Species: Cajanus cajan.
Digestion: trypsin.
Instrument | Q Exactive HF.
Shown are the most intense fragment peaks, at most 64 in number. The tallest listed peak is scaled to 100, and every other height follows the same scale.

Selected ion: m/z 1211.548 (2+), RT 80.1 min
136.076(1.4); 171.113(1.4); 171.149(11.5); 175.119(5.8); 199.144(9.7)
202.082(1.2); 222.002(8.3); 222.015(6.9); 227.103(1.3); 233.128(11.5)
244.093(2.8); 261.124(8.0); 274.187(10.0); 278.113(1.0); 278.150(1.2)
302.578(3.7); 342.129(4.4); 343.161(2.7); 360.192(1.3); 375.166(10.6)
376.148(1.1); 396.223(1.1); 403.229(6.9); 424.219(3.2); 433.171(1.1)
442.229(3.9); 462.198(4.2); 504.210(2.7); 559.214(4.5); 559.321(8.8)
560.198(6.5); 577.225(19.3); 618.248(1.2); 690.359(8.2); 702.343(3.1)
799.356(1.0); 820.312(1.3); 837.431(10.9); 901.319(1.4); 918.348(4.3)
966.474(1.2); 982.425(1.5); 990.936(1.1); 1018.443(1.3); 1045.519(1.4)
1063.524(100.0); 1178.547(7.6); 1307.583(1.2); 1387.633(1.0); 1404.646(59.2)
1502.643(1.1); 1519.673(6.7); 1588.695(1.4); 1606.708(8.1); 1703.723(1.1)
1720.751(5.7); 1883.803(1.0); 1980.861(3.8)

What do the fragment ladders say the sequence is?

Precursor: m/z 1211.548; charge: 2+; neutral mass: 2421.081 Da.

y series, reading in from the C-terminus, initial value water plus a proton (19.018):
y1 175.119: +156.101 = R
y2 274.187: +99.068 = V
y3 403.229: +129.042 = E
y(n) 559.321: +156.092 = a mass that would fit R, or G + V
y(n) 690.359: +131.038 = M
y(n) 837.431: +147.072 = F
y(n) 966.474: +129.043 = E
y(n) 1063.524: +97.050 = P
y(n) 1178.547: +115.023 = D
y(n) 1307.583: +129.036 = E
y(n) 1404.646: +97.063 = P
y(n) 1519.673: +115.027 = D
y(n) 1606.708: +87.035 = S
y(n) 1720.751: +114.043 = N
y(n) 1883.803: +163.052 = Y
y(n) 1980.861: +97.058 = P
Difference between MH+ and the last y ion: 441.23 = an unresolved gap

b series (read from the N-terminus; start 1.007, a proton):
b2 199.144: +198.137 = a mass that would fit V + V
b(n) 442.229: +243.085 = a mass that would fit D + Q, or E + N, or G + W
b(n) 702.343: +260.114 = a mass that would fit L/I + M(+15.99), or P + Y
b(n) 1018.443: +316.100 = an unresolved gap

Putting the steps together: [198.137 Da][243.085 Da]PYNSDPEDPEFM[156.092 Da]EVR. This is not a full sequence.

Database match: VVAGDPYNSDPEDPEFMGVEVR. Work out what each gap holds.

198.137 Da is VV, whose residues add up to 198.137.
243.085 Da is AGD, whose residues add up to 243.086.
156.092 Da is GV, whose residues add up to 156.090.
Total: 2421.079 Da calculated, 2421.081 Da from the precursor.

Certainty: very strong, 99%
Annotation: Y immonium (136.076), int(VA) (171.113), a2+ (171.149), y1+ (175.119), b2+ (199.144), int(NS) (202.082), int(PE) (227.103), int(PY-CO) (233.128), int(AGD) (244.093), int(PY) (261.124), y2+ (274.187), int(YN) (278.113), int(DPE) (342.129), int(VAGD) (343.161), int(PYN) (375.166), int(DPY) (376.148), y3+ (403.229), b5-H2O+ (424.219), int(GDPY) (433.171), b5+ (442.229), int(PYNS) (462.198), y5+ (559.321), int(PYNSD) (577.225), y6+ (690.359), b7+ (702.343), b8-NH3+ (799.356), y7+ (837.431), y8+ (966.474), y17-NH3++ (982.425), y17++ (990.936), b10+ (1018.443), y9-H2O+ (1045.519), y9+ (1063.524), y10+ (1178.547), y11+ (1307.583), y12-NH3+ (1387.633), y12+ (1404.646), y13-NH3+ (1502.643), y13+ (1519.673), y14-H2O+ (1588.695), y14+ (1606.708), y15-NH3+ (1703.723), y15+ (1720.751), y16+ (1883.803), y17+ (1980.861)